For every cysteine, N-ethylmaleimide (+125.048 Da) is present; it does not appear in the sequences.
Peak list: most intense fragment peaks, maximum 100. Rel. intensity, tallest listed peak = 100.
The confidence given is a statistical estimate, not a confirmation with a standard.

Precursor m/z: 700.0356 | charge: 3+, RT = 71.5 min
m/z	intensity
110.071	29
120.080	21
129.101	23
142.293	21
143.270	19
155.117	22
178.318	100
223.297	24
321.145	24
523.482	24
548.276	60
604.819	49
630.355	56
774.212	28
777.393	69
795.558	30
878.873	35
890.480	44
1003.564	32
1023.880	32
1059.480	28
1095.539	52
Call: APSRPDQTLEILM(ox)TGLSPR (60%); alternatively other (40%)
Measured neutral mass: 2097.085 Da
Matched peaks: 548.276 = b10++, 604.819 = b11++, 630.355 = y6+, 777.393 = y7+, 890.480 = y8+, 1003.564 = y9+, 1095.539 = b10+

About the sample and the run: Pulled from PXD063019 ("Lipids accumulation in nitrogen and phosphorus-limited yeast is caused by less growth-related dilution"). The study covers Yarrowia lipolytica and Rhodotorula toruloides. Proteins were digested with trypsin. Fragmentation | HCD.